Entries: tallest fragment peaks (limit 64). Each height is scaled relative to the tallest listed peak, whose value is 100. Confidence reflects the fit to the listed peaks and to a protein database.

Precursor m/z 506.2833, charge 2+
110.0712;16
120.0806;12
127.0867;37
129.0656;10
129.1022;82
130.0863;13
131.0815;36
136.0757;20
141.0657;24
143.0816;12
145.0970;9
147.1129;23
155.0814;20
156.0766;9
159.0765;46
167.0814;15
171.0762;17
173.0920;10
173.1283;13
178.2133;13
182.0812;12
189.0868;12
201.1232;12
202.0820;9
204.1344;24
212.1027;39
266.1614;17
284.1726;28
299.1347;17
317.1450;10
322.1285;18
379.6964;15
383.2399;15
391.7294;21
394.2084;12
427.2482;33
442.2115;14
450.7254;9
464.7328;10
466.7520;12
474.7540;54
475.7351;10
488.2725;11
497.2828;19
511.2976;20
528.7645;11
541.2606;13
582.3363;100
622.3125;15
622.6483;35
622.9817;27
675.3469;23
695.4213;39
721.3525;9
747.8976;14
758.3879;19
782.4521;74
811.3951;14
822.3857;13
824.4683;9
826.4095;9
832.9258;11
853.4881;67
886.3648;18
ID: GTASLAQVHK
Confidence: 99%
Modified residues: none | Molecular formula: C43H74N14O14 | Matched intensity: 57% | Backbone bonds with an ion: 8 of 9 | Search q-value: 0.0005 | Observed mass: 1010.552 Da
Assignments:
110.0712;16 immonium H
120.0806;12 ?
127.0867;37 ?
129.0656;10 ?
129.1022;82 y1-H2O
130.0863;13 y1-NH3
131.0815;36 a2
136.0757;20 ?
141.0657;24 b2-H2O
143.0816;12 ?
145.0970;9 internal TA-CO
147.1129;23 y1
155.0814;20 internal TA-H2O
156.0766;9 ?
159.0765;46 b2
167.0814;15 ?
171.0762;17 ?
173.0920;10 internal TA
173.1283;13 internal SL-CO
178.2133;13 ?
182.0812;12 ?
189.0868;12 ?
201.1232;12 internal SL
202.0820;9 ?
204.1344;24 ?
212.1027;39 b3-H2O
266.1614;17 y2-H2O
284.1726;28 y2
299.1347;17 b4-H2O
317.1450;10 b4
322.1285;18 ?
379.6964;15 ?
383.2399;15 y3
391.7294;21 y7^2+
394.2084;12 ?
427.2482;33 y8^2+
442.2115;14 ?
450.7254;9 ?
464.7328;10 ?
466.7520;12 ?
474.7540;54 ?
475.7351;10 ?
488.2725;11 ?
497.2828;19 precursor-H2O^2+
511.2976;20 y4
528.7645;11 ?
541.2606;13 ?
582.3363;100 y5
622.3125;15 ?
622.6483;35 ?
622.9817;27 ?
675.3469;23 ?
695.4213;39 y6
721.3525;9 ?
747.8976;14 ?
758.3879;19 ?
782.4521;74 y7
811.3951;14 ?
822.3857;13 ?
824.4683;9 ?
826.4095;9 ?
832.9258;11 ?
853.4881;67 y8
886.3648;18 ?

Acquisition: The specimen is from Homo sapiens. Sample details: extract: HLA-I bound peptides (immunoprecipitation). Which protease was used? None; the peptides were measured undigested. Peptides were fragmented with HCD and the spectra were recorded on Orbitrap Fusion Lumos.